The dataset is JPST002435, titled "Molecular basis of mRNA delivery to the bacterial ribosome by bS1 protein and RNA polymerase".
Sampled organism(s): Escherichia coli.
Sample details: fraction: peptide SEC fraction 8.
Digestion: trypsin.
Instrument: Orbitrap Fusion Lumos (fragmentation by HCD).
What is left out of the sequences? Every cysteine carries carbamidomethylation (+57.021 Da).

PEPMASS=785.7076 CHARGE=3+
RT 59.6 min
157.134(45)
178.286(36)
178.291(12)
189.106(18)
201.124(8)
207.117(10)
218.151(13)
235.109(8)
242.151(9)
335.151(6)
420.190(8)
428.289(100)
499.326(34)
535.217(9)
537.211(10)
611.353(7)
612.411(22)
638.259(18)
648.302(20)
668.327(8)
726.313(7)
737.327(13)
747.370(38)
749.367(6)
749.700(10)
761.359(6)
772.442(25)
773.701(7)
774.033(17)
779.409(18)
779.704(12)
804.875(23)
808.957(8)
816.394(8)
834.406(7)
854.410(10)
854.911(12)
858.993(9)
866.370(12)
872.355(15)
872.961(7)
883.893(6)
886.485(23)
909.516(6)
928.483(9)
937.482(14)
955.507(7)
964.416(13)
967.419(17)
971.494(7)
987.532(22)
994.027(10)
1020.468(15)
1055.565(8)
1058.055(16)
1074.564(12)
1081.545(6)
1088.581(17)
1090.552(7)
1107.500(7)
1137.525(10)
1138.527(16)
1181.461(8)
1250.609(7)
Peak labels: 218.151 y2 +AK, 428.289 y4 +PL, 499.326 y5 +A, 612.411 y6 +L, 772.442 y7 +C, 886.485 y8 +N, 987.532 y9 +T, 1088.581 y10 +T, 668.327 y12++ +SC, 761.359 y14++ +N[Deamidated]A, 804.875 y15++ +S, 854.410 y16++ +V, 235.109 b2 +YA, 420.190 b4 +GQ, 535.217 b5 +D, 648.302 b6 +I, 747.370 b7 +V, 834.406 b8 +S, 1020.468 b10 +N[Deamidated]A, 1107.500 b11 +S, 201.124 y2-NH3, 816.394 b8-H2O, 779.704 p-H2O+++, 854.911 y16++ isotope
Call: YAGQDIVSN[Deamidated]ASCTTNCLAPLAK (0.95)
Precursor mass error: +5.4 ppm; Share of listed intensity explained: 49%; Bond coverage: 16 of 21; Protein: Glyceraldehyde-3-phosphate dehydrogenase A (gapA, P0A9B4); Species: Escherichia coli